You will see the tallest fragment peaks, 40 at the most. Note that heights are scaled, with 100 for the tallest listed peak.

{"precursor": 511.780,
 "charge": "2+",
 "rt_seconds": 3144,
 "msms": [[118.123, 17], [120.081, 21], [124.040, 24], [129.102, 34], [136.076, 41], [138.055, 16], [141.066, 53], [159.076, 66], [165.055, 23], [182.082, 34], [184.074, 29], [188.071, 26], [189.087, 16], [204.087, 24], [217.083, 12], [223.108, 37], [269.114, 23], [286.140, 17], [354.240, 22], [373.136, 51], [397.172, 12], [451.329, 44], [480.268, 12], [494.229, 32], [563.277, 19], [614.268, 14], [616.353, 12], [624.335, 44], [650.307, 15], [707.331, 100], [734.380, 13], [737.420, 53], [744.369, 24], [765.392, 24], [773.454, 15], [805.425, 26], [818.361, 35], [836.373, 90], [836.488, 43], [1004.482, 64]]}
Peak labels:
182.082: y1 +Y
269.114: y2 +S
397.172: y3 +Q
624.335: y5 +KV
737.420: y6 +L
836.488: y7 +V
286.140: b3 +GEV
159.076: a2
136.076: imm. Y
Sequences that fit:
* GEVLKVQSY (confident)
Mods: none; Monoisotopic mass: 1021.5444 Da; Matched intensity: 26%; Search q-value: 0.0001; Source protein: Transcription factor EB (TFEB, P19484); Measured neutral mass: 1021.545 Da; Order not shown by the fragments: G1-E2, K5-V6
Probably mixed in: GEEGSARMW (2+), giving b4 373.136, y4 563.277, y5 650.307, y6 707.331, y7 836.373

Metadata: Derived from Homo sapiens. The sample: material: primary tumor tissue (sigmoid colon); clinical group: colon adenocarcinoma; extract: HLA class I peptides (W6/32 immunoprecipitation). These peptides were analyzed without prior protease digestion. The instrument used was Orbitrap Ascend.